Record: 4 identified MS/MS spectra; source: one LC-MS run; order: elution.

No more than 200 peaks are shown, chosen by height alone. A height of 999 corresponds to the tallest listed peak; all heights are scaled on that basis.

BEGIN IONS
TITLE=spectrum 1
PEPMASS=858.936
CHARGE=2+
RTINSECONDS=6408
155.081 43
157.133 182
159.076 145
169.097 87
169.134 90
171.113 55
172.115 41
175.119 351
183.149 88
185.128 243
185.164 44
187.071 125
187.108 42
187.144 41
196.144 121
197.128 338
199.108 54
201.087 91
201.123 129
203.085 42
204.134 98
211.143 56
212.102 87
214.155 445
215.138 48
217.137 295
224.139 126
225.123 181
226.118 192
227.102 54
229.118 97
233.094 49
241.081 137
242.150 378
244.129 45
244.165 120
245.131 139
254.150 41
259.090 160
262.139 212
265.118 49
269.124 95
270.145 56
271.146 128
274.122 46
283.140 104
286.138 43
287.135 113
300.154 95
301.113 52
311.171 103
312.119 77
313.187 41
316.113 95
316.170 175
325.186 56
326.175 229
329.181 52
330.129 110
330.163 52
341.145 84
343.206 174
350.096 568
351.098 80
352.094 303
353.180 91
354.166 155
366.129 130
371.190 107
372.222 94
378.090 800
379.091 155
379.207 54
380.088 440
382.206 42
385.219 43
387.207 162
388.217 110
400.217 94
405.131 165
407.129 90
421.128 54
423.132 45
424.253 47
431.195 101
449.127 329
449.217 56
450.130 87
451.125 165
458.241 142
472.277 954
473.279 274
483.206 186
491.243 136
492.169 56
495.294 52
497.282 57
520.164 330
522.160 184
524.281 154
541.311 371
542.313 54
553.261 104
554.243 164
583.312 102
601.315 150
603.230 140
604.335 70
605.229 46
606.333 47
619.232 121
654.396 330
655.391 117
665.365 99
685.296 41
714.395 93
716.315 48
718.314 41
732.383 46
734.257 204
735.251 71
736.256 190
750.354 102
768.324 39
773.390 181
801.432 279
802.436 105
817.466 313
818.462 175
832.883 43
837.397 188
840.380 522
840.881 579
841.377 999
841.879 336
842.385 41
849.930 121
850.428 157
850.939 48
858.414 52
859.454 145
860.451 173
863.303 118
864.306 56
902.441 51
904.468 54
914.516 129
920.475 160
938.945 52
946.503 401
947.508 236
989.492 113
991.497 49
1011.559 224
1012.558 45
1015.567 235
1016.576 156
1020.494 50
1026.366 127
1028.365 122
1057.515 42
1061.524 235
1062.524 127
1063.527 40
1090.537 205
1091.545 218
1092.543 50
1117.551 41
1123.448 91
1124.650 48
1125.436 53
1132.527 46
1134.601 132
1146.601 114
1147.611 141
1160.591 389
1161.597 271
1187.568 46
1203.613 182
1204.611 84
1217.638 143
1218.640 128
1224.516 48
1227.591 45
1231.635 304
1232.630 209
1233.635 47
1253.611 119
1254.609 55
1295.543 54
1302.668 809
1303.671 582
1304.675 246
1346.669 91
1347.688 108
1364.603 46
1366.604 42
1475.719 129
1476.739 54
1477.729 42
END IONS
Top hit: QLEEAMTISLEPLDK
Confidence in the match: 0.99
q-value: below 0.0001; Protein match: Peptidase, M23/M37 family (SPO2230, Q5LR99); Position in protein: 283-297; Residues the ladder does not order: Q1-L2, P12-L13, D14-K15
Interpreted peaks: 214.155 a2; 224.139 b2-H2O; 225.123 b2-NH3; 242.150 b2; 244.129 y2-H2O; 262.139 y2; 312.119 internal EEA-H2O; 330.129 internal EEA; 330.163 internal SLE; 353.180 b3-H2O; 354.166 b3-NH3; 371.190 b3; 472.277 y4; 473.279 y4 iso1; 483.206 b4-NH3; 553.261 b5-H2O; 554.243 b5-NH3; 583.312 y5-H2O; 601.315 y5; 714.395 y6; 801.432 y7; 802.436 y7 iso1; 849.930 p-H2O^2; 850.428 p-NH3^2; 914.516 y8; 1015.567 y9; 1016.576 y9 iso1; 1146.601 y10; 1147.611 y10 iso1; 1217.638 y11; 1218.640 y11 iso1; 1227.591 b11-H2O; 1346.669 y12; 1475.719 y13

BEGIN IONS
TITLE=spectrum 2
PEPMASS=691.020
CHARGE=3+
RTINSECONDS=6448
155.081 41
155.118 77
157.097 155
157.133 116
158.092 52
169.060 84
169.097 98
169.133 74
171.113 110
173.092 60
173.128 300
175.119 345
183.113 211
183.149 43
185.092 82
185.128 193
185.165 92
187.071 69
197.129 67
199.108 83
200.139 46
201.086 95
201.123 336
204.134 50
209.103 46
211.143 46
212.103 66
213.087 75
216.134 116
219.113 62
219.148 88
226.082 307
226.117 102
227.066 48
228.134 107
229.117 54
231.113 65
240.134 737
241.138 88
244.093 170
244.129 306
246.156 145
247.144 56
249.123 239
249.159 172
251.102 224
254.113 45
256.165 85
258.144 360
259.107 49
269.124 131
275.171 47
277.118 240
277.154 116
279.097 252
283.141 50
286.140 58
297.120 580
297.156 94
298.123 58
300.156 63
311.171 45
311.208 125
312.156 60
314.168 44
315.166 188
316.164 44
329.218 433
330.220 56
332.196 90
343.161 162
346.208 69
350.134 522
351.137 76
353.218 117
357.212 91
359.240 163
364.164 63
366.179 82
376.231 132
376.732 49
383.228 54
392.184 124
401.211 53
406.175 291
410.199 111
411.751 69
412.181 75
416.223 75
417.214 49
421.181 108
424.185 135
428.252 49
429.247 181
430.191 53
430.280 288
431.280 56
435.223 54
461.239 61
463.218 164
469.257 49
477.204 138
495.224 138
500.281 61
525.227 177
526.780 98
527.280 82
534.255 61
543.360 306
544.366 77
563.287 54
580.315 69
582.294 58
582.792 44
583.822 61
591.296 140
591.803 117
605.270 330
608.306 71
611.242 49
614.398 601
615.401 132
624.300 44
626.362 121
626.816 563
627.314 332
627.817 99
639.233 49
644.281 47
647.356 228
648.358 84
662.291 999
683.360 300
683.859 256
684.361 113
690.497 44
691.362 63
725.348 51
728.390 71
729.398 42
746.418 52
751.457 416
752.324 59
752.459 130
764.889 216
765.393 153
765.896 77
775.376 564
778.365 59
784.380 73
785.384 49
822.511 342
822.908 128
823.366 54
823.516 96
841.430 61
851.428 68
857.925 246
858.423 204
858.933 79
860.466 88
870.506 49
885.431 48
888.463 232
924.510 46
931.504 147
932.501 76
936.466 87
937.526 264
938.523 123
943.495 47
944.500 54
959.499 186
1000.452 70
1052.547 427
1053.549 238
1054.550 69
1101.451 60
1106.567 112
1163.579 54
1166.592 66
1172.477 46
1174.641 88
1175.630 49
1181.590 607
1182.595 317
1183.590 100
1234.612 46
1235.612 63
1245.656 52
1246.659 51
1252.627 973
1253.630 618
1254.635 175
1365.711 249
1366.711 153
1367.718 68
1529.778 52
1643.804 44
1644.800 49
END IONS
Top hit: LSGVADYLAEDDAHALALAR
Confidence in the match: 0.99
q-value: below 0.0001; Protein match: Methylcrotonyl-CoA carboxylase, beta subunit (mccB, Q5LPQ8); Position in protein: 240-259; Residues the ladder does not order: L1-S2
Interpreted peaks: 157.097 internal GV; 157.133 internal LA-CO; 158.092 y1-NH3; 171.113 internal VA; 173.092 internal AE-CO; 173.128 a2; 175.119 y1; 183.113 b2-H2O; 185.128 internal LA; 187.071 internal AD; 201.086 internal AE; 201.123 b2; 209.103 internal AH; 226.117 internal SGV-H2O; 228.134 internal GVA; 240.134 b3-H2O; 241.138 b3-H2O iso1; 244.129 internal SGV; 246.156 y2; 249.159 internal YL-CO; 251.102 internal DY-CO; 256.165 internal ALA; 258.144 b3; 277.154 internal YL; 279.097 internal DY; 286.140 internal VAD; 314.168 internal LAE; 315.166 internal SGVA; 329.218 a4; 330.220 a4 iso1; 343.161 internal GVAD; 350.134 internal ADY; 351.137 internal ADY iso1; 357.212 b4; 359.240 y3; 376.231 y7^2; 376.732 y7^2 iso1; 392.184 internal DYL; 411.751 y8^2; 428.252 b5; 430.280 y4; 431.280 y4 iso1; 463.218 internal ADYL; 526.780 y10^2; 527.280 y10^2 iso1; 543.360 y5; 544.366 y5 iso1; 582.294 y11-H2O^2; 582.792 y11-H2O^2 iso1; 591.296 y11^2; 591.803 y11^2 iso1; 614.398 y6; 615.401 y6 iso1; 626.816 y12^2; 627.314 y12^2 iso1; 627.817 y12^2 iso2; 683.360 y13^2; 683.859 y13^2 iso1; 684.361 y13^2 iso2; 751.457 y7; 752.459 y7 iso1; 764.889 y14^2; 765.393 y14^2 iso1; 765.896 y14^2 iso2; 857.925 y16^2; 858.423 y16^2 iso1; 937.526 y9; 938.523 y9 iso1; 1052.547 y10; 1053.549 y10 iso1; 1054.550 y10 iso2; 1163.579 y11-H2O; 1181.590 y11; 1182.595 y11 iso1; 1183.590 y11 iso2; 1234.612 y12-H2O; 1235.612 y12-H2O iso1; 1252.627 y12; 1253.630 y12 iso1; 1254.635 y12 iso2; 1365.711 y13; 1366.711 y13 iso1; 1367.718 y13 iso2; 1643.804 y15; 1644.800 y15 iso1

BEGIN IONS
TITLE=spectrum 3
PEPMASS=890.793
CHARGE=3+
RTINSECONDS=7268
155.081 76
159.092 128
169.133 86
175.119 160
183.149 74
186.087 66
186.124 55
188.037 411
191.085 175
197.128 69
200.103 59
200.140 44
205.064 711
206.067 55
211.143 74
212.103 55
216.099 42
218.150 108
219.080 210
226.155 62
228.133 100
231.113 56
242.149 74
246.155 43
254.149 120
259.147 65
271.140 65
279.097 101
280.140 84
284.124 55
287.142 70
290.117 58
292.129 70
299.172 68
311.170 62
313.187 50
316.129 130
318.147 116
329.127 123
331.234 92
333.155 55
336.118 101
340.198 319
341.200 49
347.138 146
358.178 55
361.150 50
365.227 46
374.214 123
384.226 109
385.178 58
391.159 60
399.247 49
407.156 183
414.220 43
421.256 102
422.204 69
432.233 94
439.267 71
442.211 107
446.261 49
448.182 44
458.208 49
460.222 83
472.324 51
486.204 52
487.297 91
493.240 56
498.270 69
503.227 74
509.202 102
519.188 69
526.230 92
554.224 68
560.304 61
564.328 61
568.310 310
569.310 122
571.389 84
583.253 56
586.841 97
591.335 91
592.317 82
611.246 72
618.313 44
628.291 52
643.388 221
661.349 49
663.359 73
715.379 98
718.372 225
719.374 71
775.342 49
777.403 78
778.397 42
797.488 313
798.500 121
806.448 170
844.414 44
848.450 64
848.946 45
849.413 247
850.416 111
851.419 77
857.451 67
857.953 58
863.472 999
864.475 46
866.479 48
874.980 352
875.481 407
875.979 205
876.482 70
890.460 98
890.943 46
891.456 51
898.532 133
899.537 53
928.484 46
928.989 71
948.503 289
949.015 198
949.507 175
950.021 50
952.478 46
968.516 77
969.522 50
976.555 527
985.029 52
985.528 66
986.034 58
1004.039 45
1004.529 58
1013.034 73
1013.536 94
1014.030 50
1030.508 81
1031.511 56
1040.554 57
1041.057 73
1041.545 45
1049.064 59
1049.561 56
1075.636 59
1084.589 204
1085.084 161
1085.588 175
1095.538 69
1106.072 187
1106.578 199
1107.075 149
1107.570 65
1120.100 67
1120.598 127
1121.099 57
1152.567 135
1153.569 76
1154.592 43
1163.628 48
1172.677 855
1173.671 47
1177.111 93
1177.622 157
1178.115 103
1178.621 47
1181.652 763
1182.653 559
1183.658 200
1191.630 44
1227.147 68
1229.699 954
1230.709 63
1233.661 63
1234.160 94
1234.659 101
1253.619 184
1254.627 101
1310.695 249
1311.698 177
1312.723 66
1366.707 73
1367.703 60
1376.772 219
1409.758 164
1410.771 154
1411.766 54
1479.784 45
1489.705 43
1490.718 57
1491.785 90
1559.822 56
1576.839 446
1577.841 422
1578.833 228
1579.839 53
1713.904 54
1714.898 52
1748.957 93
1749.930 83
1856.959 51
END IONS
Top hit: GM[Oxidation]LNAAQIAAHPLLTGFVMGTNDLAK
Confidence in the match: 0.99
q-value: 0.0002; Protein match: Citrate lyase, beta subunit (citE, Q5LXD8); Position in protein: 126-151; Residues the ladder does not order: G1-M2, G16-V18, A25-K26
Interpreted peaks: 200.140 y2-H2O; 205.064 b2; 206.067 b2 iso1; 218.150 y2; 254.149 b3-CH4SO; 318.147 b3; 331.234 y3; 446.261 y4; 486.204 b5-NH3; 503.227 b5; 560.304 y5; 618.313 y12-H2O^2; 661.349 y6; 718.372 y7; 719.374 y7 iso1; 848.450 y16-H2O^2; 848.946 y16-H2O^2 iso1; 849.413 y8; 850.416 y8 iso1; 851.419 y8 iso2; 857.451 y16^2; 857.953 y16^2 iso1; 928.484 y18^2; 928.989 y18^2 iso1; 985.029 y19^2; 985.528 y19^2 iso1; 986.034 y19^2 iso2; 1040.554 y20-NH3^2; 1041.057 y20-NH3^2 iso1; 1049.064 y20^2; 1049.561 y20^2 iso1; 1084.589 y21^2; 1085.084 y21^2 iso1; 1085.588 y21^2 iso2; 1120.100 y22^2; 1120.598 y22^2 iso1; 1121.099 y22^2 iso2; 1152.567 y11; 1153.569 y11 iso1; 1177.111 y23^2; 1177.622 y23^2 iso1; 1178.115 y23^2 iso2; 1178.621 y23^2 iso3; 1233.661 y24^2; 1234.160 y24^2 iso1; 1234.659 y24^2 iso2; 1253.619 y12; 1254.627 y12 iso1; 1366.707 y13; 1367.703 y13 iso1; 1479.784 y14; 1559.822 y15-NH3; 1576.839 y15; 1577.841 y15 iso1; 1578.833 y15 iso2; 1579.839 y15 iso3; 1713.904 y16; 1714.898 y16 iso1
Likely interfering peptide: SMAGLWEFPGGKVEPGETPEVALIR [z=3] - 175.119 y1; 219.080 b2; 290.117 b3; 347.138 b4; 460.222 b5; 472.324 y4; 571.389 y5; 775.342 b7; 797.488 y7; 898.532 y8; 1181.652 y11; 1310.695 y12; 1409.758 y13; 1489.705 b14; 1748.957 y17

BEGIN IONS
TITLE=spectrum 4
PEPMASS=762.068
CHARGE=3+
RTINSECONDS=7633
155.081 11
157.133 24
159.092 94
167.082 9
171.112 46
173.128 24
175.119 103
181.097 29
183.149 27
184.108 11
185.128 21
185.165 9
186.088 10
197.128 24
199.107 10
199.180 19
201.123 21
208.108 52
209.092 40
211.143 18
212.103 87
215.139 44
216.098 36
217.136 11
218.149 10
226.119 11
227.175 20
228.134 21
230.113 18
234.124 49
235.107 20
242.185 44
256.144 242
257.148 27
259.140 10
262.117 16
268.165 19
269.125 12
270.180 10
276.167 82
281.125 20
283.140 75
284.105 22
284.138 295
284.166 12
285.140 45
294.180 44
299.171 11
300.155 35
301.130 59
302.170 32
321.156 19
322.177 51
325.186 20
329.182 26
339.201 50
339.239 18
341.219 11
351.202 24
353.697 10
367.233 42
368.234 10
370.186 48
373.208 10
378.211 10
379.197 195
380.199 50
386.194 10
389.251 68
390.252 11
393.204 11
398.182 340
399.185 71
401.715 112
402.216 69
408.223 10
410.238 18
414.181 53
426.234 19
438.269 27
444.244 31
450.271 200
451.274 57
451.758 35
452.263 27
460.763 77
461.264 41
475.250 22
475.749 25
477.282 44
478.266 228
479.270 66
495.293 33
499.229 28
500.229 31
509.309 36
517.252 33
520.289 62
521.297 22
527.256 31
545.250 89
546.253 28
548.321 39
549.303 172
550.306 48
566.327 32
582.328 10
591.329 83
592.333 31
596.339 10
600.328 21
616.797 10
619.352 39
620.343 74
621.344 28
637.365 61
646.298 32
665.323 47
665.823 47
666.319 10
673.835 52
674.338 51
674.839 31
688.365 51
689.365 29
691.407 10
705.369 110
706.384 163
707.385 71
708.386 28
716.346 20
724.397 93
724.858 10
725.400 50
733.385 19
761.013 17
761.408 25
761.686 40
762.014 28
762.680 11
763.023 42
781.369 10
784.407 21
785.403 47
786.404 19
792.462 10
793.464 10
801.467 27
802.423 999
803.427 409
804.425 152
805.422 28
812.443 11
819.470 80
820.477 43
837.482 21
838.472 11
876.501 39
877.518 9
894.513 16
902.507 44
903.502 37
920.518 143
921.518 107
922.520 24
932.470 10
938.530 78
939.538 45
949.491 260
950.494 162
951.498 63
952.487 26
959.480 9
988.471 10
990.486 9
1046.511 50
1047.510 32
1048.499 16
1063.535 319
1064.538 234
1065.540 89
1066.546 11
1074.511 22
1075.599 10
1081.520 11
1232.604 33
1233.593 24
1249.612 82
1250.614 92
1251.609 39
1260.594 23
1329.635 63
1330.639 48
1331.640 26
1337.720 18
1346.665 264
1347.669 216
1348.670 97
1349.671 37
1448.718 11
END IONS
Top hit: QPIGVAASITPWNFPNAMITR
Confidence in the match: 0.99
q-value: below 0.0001; Protein match: Succinate-semialdehyde dehydrogenase (gabD-2, Q5LN84); Position in protein: 165-185; Residues the ladder does not order: Q1-P2, G4-V5
Interpreted peaks: 159.092 imm(W); 171.112 internal IG; 173.128 internal SI-CO; 175.119 y1; 181.097 internal TP-H2O; 183.149 internal PI-CO; 184.108 internal PN-CO; 186.088 internal NA; 197.128 internal IT-H2O; 199.107 internal TP; 201.123 internal SI; 208.108 b2-H2O; 209.092 b2-NH3; 211.143 internal PI; 212.103 internal PN; 215.139 internal IT; 226.119 b2; 228.134 internal GVA; 230.113 internal AAS; 234.124 internal NF-CO; 256.144 internal PW-CO; 257.148 internal PW-CO iso1; 259.140 y2-NH3; 262.117 internal NF; 268.165 internal PIG; 270.180 internal IGV; 276.167 y2; 283.140 internal PNA; 284.138 internal PW; 285.140 internal PW iso1; 299.171 internal GVAA; 301.130 internal WN; 302.170 internal SIT; 322.177 b3-NH3; 329.182 internal VAAS; 339.201 b3; 341.219 internal IGVA; 367.233 internal PIGV; 368.234 internal PIGV iso1; 373.208 internal ASIT; 378.211 b4-H2O; 379.197 b4-NH3; 380.199 b4-NH3 iso1; 389.251 y3; 390.252 y3 iso1; 393.204 y7-NH3^2; 398.182 internal PWN; 399.185 internal PWN iso1; 401.715 y7^2; 402.216 y7^2 iso1; 414.181 internal PNAM; 438.269 internal PIGVA; 475.250 y8^2; 475.749 y8^2 iso1; 477.282 b5-H2O; 478.266 b5-NH3; 479.270 b5-NH3 iso1; 495.293 b5; 499.229 internal TPWN; 509.309 internal PIGVAA; 520.289 y4; 545.250 internal PWNF; 546.253 internal PWNF iso1; 548.321 b6-H2O; 549.303 b6-NH3; 550.306 b6-NH3 iso1; 566.327 b6; 591.329 y5; 592.333 y5 iso1; 616.797 y10-NH3^2; 619.352 b7-H2O; 620.343 b7-NH3; 621.344 b7-NH3 iso1; 637.365 b7; 665.323 y11-NH3^2; 665.823 y11-NH3^2 iso1; 666.319 y11-NH3^2 iso2; 673.835 y11^2; 674.338 y11^2 iso1; 674.839 y11^2 iso2; 705.369 y6; 706.384 b8-H2O; 707.385 b8-H2O iso1; 708.386 b8-H2O iso2; 724.397 b8; 725.400 b8 iso1; 784.407 y7-H2O; 785.403 y7-NH3; 786.404 y7-NH3 iso1; 802.423 y7; 803.427 y7 iso1; 804.425 y7 iso2; 805.422 y7 iso3; 819.470 b9-H2O; 820.477 b9-H2O iso1; 837.482 b9; 920.518 b10-H2O; 921.518 b10-H2O iso1; 922.520 b10-H2O iso2; 932.470 y8-NH3; 938.530 b10; 939.538 b10 iso1; 949.491 y8; 950.494 y8 iso1; 951.498 y8 iso2; 1046.511 y9-NH3; 1047.510 y9-NH3 iso1; 1063.535 y9; 1064.538 y9 iso1; 1065.540 y9 iso2; 1066.546 y9 iso3; 1249.612 y10; 1250.614 y10 iso1; 1251.609 y10 iso2; 1329.635 y11-NH3; 1330.639 y11-NH3 iso1; 1331.640 y11-NH3 iso2; 1346.665 y11; 1347.669 y11 iso1; 1348.670 y11 iso2; 1349.671 y11 iso3

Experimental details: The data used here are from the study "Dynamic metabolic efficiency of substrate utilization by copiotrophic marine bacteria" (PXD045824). Species in the dataset: Alteromonas macleodii and Ruegeria pomeroyi DSS-3. The sample: strain: DSS-3; material: cells; medium: acetate. Proteins were subjected to digestion with trypsin. These spectra were measured on Orbitrap Fusion.